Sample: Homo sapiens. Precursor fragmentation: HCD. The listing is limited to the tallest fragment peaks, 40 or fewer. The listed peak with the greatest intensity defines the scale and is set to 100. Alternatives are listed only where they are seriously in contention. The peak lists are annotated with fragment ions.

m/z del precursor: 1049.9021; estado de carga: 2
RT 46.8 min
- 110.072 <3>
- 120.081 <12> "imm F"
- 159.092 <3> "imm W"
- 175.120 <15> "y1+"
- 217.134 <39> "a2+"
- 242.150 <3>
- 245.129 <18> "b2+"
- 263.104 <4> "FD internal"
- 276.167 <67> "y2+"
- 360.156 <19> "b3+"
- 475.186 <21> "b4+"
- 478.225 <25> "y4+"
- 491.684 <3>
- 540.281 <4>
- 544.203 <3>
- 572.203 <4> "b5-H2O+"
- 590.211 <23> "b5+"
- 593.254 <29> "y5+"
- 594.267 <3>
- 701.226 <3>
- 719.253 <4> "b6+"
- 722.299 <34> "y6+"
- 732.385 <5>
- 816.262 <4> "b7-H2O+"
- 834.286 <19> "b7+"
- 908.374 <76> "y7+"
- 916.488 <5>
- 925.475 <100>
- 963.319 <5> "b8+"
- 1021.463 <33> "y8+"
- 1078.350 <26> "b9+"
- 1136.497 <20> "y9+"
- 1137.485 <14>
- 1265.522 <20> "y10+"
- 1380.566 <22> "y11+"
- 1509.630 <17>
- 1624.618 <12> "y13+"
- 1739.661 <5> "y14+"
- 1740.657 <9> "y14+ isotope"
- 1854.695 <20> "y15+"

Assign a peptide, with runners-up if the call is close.
* PFDDDEDEDIWEDSDTR | 0.90

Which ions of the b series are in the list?
b2, b3, b4, b5, b6, b7, b8 and b9.

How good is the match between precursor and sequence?
The computed m/z is 1049.9034; the error is therefore -1.3 ppm.

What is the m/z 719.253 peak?
At m/z 719.253: b6+, corresponding to the first 6 residues (PFDDDE), charge 1+.